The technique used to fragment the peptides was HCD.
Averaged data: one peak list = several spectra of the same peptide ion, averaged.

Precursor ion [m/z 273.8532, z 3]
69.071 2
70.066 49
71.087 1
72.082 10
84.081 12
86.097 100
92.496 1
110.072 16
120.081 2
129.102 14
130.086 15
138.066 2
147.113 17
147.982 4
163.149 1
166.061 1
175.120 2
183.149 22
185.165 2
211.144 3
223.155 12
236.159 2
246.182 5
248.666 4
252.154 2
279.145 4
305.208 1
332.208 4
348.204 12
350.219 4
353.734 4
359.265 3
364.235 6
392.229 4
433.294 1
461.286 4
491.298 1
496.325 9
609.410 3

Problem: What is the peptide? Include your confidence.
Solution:
  LPIHIVK: 0.99

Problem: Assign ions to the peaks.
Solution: {"immonium L/I": 86.097, "immonium P": 70.066, "a2": 183.149, "y1": 147.113, "immonium H": 110.072, "y1-NH3": 130.086, "y1-H2O": 129.102, "PIH internal": 348.204, "immonium K-NH3": 84.081, "immonium V": 72.082, "y4": 496.325, "IHI internal": 364.235, "y2": 246.182, "y6++": 353.734, "b4": 461.286, "y4++": 248.666, "HIV internal": 350.219, "y3": 359.265, "b2": 211.144, "y5": 609.410, "y6+++": 236.159, "y5++": 305.208, "a4": 433.294}